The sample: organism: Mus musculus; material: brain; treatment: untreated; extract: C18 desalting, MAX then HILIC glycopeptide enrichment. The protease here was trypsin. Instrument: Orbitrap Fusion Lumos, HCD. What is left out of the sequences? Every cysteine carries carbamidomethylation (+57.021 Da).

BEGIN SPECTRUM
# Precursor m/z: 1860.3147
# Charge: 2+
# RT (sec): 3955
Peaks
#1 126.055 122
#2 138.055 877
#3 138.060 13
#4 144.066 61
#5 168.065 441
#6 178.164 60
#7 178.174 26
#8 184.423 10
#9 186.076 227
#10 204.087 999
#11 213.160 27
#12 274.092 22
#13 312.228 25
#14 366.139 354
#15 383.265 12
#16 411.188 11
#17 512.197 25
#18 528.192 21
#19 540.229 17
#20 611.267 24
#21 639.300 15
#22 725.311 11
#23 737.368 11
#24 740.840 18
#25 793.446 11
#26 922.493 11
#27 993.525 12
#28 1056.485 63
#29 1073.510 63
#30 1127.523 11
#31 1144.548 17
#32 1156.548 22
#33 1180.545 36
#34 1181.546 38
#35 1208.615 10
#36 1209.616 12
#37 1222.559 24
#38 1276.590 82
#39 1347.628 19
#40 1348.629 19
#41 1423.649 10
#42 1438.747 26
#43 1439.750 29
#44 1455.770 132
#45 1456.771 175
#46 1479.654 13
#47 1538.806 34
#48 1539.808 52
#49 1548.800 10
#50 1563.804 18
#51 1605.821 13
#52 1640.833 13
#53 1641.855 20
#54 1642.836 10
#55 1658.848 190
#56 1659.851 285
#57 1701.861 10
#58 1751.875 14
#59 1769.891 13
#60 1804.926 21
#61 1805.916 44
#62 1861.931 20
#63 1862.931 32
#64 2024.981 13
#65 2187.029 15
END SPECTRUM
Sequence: VLVAPPSEEANTTK, glycosylated (about 2264 Da of glycan, composition uncertain) (0.90)
Identified fragments:
HexNAc fragment oxonium: 138.06
HexNAc fragment oxonium: 144.07
HexNAc-2H2O oxonium: 168.07
HexNAc-H2O oxonium: 186.08
HexNAc oxonium: 204.09
b2: 213.16
b3: 312.23
HexHexNAc oxonium: 366.14
b4: 383.27
int PPSE: 411.19
HexHexNAcFuc oxonium: 512.20
Hex2HexNAc oxonium: 528.19
int PPSEE: 540.23
int PPSEEA: 611.27
b8: 793.45
b9: 922.49
b10: 993.53
y10-NH3: 1056.49
y10: 1073.51
y11-NH3: 1127.52
y11: 1144.55
b12: 1208.62
b12 M+1: 1209.62
Y0: 1455.77
Y0 M+1: 1456.77
Y1: 1658.85
Y1 M+1: 1659.85
Y2: 1861.93
Y2 M+1: 1862.93